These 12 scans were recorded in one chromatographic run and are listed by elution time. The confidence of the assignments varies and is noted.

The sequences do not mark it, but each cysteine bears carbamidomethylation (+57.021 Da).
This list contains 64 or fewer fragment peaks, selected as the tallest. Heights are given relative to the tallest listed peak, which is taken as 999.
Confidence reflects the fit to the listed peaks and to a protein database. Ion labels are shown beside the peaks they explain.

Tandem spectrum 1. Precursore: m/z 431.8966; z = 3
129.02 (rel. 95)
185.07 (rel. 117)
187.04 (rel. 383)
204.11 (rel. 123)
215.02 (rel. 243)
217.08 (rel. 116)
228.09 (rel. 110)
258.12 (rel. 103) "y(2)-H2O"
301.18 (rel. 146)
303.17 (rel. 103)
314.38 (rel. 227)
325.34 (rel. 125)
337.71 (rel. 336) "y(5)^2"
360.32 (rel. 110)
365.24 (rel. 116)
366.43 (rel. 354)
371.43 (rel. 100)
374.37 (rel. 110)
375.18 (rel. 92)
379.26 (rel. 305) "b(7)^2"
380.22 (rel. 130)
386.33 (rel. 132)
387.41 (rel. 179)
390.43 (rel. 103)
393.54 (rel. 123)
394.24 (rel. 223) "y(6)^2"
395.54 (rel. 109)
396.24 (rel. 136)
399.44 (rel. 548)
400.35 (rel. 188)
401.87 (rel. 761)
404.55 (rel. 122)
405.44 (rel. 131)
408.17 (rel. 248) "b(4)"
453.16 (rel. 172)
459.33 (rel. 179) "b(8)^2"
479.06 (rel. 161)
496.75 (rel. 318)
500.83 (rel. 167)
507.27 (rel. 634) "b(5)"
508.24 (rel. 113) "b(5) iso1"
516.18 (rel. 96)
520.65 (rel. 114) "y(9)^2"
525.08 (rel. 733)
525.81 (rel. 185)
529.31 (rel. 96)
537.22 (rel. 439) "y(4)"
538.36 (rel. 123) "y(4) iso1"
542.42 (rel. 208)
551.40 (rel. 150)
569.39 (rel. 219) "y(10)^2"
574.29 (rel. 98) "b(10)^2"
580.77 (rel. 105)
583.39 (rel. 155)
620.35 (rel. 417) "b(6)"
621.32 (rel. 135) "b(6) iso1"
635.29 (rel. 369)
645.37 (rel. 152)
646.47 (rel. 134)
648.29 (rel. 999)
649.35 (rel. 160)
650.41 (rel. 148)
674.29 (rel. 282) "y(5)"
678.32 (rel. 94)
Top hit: RPPGVLHCTT[Formyl]K
Probability correct: 0.70
Also possible: RPPGVLHCT[Formyl]TK (confidence 0.20)
The doubt is over which residue is modified.

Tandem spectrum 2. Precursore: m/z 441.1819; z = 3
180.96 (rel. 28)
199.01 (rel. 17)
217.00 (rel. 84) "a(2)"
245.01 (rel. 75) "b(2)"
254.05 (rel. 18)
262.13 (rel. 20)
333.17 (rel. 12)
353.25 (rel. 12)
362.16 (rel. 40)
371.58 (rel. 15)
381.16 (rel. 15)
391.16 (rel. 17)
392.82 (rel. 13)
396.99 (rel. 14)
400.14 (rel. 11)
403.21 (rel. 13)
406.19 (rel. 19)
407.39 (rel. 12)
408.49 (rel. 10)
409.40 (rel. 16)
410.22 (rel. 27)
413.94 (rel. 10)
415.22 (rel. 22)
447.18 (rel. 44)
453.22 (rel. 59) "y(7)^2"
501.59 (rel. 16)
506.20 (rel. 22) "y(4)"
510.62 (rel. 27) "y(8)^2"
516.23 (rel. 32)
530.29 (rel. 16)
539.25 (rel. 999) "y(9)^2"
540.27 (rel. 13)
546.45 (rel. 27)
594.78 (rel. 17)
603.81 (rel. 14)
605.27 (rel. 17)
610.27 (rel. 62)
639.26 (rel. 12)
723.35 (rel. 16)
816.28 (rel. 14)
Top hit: DEGS[Formyl]YHVDESR
Probability correct: 0.90
Also possible: -

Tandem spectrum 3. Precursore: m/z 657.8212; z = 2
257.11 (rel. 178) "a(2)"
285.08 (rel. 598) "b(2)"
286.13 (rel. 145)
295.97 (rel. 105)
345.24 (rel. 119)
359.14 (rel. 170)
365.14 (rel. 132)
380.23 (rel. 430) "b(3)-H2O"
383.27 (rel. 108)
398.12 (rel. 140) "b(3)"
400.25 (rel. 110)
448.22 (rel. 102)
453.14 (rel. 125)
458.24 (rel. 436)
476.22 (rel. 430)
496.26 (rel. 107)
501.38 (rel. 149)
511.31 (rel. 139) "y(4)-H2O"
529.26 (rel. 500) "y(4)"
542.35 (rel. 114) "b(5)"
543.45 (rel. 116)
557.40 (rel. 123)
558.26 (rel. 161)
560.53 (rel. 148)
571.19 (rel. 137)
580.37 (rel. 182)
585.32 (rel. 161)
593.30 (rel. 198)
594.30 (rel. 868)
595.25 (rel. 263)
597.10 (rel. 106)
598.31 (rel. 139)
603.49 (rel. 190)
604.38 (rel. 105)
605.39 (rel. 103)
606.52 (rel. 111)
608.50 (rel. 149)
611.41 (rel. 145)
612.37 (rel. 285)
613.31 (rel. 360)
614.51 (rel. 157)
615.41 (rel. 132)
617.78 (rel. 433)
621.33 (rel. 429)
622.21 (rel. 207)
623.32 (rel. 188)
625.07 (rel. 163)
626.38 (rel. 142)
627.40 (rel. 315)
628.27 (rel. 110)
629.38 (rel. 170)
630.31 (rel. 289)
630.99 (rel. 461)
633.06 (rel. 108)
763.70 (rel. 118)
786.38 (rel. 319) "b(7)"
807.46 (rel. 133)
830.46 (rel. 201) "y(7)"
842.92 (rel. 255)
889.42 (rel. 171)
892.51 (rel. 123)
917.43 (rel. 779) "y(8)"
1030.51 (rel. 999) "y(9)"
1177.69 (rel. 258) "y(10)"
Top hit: HFISGDEPK[Formyl]EK
Probability correct: 0.60
Also possible: HFISGDEPKEK[Formyl] (confidence 0.30)
The doubt is over which residue is modified.

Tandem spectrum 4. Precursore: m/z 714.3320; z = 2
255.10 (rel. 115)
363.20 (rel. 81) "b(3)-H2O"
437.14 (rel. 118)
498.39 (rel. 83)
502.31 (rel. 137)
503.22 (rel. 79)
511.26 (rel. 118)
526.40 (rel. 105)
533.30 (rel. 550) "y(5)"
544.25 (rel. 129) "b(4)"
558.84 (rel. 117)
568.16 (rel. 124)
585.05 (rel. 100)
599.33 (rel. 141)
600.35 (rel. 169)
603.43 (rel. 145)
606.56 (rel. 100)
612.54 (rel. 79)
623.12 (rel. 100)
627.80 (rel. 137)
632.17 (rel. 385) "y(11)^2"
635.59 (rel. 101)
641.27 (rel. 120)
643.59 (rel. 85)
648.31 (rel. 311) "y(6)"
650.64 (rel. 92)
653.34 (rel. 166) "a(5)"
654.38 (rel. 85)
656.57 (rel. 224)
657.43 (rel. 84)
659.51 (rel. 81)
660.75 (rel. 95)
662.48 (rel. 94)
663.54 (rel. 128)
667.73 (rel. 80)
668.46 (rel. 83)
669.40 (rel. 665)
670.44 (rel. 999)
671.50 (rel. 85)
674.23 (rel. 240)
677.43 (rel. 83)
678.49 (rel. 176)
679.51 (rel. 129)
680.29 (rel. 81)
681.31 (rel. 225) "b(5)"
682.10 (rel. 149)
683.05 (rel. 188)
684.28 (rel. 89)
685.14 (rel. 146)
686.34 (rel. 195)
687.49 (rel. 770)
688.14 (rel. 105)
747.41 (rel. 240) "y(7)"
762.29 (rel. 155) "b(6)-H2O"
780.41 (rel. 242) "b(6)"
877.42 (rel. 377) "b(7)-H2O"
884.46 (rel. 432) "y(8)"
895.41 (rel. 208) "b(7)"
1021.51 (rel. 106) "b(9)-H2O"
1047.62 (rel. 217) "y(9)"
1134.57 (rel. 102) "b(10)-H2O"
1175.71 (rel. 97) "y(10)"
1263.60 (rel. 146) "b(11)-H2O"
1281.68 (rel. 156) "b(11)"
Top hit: [Formyl]-HSQYHVDGSLEK
Probability correct: 0.65
Also possible: HS[Formyl]QYHVDGSLEK (confidence 0.20); anything else (confidence 0.15)
The doubt is over which residue is modified.

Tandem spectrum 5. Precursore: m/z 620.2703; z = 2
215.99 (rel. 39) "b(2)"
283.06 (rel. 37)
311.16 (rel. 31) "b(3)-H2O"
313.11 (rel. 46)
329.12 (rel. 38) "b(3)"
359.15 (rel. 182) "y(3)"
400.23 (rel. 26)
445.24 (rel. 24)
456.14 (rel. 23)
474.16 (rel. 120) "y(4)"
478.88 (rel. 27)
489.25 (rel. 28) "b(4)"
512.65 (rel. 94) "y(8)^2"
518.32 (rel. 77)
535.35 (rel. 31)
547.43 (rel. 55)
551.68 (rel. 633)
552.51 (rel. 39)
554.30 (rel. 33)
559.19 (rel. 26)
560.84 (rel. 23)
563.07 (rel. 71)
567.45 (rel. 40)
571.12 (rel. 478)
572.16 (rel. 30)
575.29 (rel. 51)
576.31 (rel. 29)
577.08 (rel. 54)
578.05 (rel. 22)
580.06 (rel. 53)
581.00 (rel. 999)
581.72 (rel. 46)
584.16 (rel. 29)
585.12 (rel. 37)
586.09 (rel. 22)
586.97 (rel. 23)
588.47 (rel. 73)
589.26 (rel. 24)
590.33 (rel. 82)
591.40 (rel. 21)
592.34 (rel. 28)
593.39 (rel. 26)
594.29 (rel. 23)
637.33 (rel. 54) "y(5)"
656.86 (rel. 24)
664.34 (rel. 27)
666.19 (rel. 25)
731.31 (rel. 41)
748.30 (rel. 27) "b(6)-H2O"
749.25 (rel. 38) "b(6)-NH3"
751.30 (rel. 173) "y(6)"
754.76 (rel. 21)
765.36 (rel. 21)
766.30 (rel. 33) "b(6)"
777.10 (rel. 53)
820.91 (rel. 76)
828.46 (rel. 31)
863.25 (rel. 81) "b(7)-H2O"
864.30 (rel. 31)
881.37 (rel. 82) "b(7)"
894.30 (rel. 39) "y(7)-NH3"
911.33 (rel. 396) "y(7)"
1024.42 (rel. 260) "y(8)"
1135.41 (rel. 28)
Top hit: NTLCNYDPS[Formyl]K
Probability correct: 0.90
Also possible: -

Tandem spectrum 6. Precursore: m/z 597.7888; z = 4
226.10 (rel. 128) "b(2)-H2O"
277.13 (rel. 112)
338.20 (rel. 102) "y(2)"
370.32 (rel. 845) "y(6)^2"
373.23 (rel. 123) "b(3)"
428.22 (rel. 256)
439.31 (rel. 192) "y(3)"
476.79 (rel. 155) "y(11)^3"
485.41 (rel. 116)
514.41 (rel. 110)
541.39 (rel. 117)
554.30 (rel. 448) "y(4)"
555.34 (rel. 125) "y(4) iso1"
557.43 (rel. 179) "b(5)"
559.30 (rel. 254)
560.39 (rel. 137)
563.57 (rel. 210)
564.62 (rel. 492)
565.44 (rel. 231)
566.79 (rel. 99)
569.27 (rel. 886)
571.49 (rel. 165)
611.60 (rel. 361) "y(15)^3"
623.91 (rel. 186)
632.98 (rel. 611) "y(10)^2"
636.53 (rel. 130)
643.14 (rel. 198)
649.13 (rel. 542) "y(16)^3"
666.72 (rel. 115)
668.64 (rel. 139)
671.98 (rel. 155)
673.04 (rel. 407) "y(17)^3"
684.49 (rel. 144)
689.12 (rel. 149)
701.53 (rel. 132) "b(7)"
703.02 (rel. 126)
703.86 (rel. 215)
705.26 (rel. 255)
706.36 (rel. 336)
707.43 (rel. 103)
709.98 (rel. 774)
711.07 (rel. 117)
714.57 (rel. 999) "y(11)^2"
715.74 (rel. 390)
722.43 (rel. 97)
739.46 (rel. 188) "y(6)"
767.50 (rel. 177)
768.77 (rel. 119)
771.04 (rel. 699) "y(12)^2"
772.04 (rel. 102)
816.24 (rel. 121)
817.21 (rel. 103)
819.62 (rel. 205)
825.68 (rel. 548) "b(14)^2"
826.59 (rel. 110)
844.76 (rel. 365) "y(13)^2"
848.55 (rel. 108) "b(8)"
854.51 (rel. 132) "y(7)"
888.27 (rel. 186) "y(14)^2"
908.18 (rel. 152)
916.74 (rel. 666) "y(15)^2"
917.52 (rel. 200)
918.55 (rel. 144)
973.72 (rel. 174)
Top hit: DKEALGSFIYHLCN[Deamidated]GKDTYR
Probability correct: 0.98
Also possible: -

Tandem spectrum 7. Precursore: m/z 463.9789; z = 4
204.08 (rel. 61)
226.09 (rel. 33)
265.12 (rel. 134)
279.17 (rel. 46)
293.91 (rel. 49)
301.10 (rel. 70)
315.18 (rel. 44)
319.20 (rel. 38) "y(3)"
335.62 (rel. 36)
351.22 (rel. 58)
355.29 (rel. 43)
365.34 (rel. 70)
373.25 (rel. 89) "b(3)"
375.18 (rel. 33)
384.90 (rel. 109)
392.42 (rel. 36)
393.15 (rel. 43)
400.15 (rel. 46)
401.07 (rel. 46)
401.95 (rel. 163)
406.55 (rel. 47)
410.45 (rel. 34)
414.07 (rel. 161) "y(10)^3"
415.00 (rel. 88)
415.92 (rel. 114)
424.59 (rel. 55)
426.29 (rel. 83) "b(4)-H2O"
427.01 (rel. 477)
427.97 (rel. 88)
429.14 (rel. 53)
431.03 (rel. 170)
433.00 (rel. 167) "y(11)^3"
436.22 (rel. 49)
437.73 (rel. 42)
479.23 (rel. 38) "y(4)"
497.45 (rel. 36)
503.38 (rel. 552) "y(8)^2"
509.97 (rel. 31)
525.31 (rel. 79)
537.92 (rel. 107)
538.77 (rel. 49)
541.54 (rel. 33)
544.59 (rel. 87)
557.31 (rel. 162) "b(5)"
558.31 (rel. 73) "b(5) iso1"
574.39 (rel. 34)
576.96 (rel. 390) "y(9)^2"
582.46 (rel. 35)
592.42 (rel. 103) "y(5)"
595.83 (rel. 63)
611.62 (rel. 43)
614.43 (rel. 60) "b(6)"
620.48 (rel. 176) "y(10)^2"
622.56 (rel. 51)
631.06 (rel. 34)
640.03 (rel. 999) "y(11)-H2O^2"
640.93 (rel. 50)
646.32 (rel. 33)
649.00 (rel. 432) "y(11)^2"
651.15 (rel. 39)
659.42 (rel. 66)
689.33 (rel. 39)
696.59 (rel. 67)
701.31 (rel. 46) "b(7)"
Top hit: DKEALGSFIYHLCN[Deamidated]GK
Probability correct: 0.98
Also possible: -

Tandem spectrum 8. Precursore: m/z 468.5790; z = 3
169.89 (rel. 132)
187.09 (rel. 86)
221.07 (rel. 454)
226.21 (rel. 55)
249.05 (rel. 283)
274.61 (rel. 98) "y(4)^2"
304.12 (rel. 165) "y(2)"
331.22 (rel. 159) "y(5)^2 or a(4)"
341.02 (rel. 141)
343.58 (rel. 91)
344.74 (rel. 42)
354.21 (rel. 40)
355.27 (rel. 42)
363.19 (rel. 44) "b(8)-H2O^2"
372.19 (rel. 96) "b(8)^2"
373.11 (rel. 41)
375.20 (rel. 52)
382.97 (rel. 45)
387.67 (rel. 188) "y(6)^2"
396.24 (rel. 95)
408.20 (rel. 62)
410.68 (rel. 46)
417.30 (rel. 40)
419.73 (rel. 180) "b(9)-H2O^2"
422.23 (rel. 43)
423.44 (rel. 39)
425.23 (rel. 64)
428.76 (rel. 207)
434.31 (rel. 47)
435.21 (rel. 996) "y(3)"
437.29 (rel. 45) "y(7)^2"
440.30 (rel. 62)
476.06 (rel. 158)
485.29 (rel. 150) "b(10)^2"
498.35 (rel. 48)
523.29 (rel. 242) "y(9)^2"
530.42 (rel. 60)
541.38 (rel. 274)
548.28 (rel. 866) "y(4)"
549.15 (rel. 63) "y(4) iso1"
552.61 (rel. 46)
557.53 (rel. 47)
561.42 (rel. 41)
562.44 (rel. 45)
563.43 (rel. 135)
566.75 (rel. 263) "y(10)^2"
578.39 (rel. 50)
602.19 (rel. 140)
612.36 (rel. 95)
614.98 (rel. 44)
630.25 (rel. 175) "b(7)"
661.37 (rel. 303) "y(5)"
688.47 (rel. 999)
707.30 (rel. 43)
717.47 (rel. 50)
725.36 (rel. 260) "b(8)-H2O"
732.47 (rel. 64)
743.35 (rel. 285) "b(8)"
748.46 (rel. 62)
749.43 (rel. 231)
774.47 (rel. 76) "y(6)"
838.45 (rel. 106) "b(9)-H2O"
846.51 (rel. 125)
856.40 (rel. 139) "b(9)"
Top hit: EAASN[Deamidated]GVLLLMER
Probability correct: 0.95
Also possible: -

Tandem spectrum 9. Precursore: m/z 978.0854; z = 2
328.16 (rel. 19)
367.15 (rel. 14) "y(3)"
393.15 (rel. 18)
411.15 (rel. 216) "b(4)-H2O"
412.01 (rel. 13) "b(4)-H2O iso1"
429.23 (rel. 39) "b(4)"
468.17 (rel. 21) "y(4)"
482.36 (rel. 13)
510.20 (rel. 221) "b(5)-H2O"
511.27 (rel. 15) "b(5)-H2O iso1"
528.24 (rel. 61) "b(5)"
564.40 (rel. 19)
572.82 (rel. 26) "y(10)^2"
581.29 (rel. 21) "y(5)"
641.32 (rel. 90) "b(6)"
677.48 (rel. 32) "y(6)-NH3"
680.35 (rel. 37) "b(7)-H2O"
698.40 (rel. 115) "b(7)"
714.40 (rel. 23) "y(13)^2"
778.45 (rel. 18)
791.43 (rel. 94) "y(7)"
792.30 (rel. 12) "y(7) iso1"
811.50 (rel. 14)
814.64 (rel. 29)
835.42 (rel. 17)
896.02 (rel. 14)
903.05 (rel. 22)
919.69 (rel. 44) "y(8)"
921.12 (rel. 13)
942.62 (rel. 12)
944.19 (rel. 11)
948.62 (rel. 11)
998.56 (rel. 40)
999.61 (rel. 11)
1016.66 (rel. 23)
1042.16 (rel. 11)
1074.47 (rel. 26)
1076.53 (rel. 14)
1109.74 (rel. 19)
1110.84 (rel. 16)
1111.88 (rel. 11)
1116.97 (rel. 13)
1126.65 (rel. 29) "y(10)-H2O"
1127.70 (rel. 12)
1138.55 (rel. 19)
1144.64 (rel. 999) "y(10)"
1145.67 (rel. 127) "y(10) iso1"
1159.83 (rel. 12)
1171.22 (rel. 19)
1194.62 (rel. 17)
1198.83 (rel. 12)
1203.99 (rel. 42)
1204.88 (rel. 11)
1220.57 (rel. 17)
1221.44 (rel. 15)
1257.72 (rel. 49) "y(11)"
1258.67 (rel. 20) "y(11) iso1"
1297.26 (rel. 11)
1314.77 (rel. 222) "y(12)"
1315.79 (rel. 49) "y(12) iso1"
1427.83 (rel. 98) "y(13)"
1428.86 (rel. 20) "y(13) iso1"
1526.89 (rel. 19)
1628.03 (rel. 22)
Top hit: [Formyl]-SLVTVLGIPQKPIITGYK
Probability correct: 0.75
Also possible: S[Formyl]LVTVLGIPQKPIITGYK (confidence 0.10)
The doubt is over which residue is modified.

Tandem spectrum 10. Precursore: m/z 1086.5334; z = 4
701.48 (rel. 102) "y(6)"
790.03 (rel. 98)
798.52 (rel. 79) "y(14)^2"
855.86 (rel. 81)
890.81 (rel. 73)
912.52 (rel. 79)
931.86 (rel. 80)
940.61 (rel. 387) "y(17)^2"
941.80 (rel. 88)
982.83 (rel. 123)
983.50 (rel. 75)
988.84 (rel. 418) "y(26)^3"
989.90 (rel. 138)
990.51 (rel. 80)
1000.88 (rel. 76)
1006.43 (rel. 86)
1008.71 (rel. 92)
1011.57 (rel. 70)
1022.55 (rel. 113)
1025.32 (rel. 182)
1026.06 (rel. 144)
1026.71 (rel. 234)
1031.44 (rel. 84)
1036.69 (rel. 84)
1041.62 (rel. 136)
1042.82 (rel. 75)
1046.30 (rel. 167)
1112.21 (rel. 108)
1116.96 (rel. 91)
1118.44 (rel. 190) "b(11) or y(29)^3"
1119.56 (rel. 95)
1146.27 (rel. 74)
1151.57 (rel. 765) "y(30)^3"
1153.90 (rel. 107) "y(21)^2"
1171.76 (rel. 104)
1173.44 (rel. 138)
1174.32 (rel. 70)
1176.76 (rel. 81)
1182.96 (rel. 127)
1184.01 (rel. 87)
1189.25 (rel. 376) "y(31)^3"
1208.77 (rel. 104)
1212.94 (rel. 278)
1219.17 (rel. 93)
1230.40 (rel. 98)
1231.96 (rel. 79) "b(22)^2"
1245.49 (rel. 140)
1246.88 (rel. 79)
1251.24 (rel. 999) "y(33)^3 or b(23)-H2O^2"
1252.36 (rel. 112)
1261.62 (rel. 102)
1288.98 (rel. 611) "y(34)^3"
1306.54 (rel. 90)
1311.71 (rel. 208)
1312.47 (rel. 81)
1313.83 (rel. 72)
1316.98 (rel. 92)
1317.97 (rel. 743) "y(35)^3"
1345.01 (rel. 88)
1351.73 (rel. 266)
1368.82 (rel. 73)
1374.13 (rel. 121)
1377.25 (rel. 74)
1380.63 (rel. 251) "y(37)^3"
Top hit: DSSTSLDAIVEFLNYHNEVDIVGNIQATSPCLHPTDLQK isolated at M+2
Probability correct: 0.75
Also possible: DSSTSLDAIVEFLNYHN[Deamidated]EVDIVGNIQATSPCLHPTDLQK isolated at M+1 (confidence 0.10); DSSTSLDAIVEFLN[Deamidated]YHNEVDIVGNIQATSPCLHPTDLQK isolated at M+1 (confidence 0.10); DSSTSLDAIVEFLNYHNEVDIVGN[Deamidated]IQATSPCLHPTDLQK isolated at M+1 (confidence 0.05)
The extra dalton could be deamidation or an isotope peak.

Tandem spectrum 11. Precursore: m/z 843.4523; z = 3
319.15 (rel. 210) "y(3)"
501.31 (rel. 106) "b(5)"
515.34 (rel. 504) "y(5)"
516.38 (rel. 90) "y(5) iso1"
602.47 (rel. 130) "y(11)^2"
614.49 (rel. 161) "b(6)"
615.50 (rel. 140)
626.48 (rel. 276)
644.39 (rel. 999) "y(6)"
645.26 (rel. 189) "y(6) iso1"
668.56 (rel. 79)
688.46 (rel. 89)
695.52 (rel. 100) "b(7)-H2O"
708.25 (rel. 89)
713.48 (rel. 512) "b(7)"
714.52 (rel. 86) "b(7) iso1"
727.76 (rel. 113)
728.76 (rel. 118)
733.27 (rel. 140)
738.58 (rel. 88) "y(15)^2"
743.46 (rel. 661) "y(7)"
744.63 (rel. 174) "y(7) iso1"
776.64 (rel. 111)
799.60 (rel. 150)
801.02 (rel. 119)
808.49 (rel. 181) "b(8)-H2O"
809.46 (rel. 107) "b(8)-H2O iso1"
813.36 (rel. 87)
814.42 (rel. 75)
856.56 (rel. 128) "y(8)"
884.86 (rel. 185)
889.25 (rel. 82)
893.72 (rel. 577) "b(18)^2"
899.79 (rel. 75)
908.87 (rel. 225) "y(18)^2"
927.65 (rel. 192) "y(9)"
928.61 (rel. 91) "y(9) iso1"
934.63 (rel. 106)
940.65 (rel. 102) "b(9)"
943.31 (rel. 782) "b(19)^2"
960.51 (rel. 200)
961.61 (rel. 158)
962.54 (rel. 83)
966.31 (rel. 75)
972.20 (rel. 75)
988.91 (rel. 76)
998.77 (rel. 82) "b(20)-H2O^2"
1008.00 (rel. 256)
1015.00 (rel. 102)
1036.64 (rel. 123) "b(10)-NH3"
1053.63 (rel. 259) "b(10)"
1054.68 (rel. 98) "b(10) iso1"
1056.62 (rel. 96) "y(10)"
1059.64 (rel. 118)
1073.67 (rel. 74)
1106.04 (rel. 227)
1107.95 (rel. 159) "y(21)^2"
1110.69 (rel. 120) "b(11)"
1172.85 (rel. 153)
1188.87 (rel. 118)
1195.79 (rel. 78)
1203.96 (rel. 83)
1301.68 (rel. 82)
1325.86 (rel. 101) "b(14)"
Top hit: SGAVWLVINLGSGAFEALVEPVN[Deamidated]GK
Probability correct: 0.95
Also possible: -

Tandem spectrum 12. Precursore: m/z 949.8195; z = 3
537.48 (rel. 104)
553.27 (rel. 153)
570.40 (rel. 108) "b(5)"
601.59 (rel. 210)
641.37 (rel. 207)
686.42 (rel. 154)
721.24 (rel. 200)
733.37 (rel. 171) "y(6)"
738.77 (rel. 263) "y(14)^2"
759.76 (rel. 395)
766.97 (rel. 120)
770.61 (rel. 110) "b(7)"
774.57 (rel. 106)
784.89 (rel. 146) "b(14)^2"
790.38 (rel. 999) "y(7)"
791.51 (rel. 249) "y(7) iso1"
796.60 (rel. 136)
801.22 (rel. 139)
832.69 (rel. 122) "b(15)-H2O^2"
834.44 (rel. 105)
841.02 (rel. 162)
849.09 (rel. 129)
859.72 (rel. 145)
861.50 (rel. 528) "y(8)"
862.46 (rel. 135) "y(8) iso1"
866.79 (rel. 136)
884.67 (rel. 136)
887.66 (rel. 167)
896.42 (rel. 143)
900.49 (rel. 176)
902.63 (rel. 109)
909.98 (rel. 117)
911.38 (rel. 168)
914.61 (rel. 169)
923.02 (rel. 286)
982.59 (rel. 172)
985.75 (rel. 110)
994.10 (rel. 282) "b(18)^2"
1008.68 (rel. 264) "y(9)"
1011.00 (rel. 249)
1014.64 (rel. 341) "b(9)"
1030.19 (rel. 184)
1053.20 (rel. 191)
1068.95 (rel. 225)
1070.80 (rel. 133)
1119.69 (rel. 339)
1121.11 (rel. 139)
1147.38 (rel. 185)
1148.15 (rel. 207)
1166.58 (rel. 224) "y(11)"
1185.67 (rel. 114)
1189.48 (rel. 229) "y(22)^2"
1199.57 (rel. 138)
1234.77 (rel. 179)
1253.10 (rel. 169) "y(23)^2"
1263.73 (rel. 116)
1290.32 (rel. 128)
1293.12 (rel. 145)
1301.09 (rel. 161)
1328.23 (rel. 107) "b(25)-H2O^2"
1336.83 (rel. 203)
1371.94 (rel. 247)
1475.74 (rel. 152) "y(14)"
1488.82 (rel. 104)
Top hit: QTIQVSLMLN[Deamidated]GWPVISAFAGDQDVTR
Probability correct: 0.30
Also possible: anything else (confidence 0.70)

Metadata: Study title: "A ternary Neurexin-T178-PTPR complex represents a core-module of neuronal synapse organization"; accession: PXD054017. Species listed for the study: Mus musculus and Rattus norvegicus. Recorded for this sample: material: brain membrane fraction; treatment: affinity purification with anti-NRX1-3; method: Orbitrap Elite, CID top10. Protease used: trypsin. The data were collected using CID fragmentation. Fragment masses are of low resolution, good to about 0.5 m/z.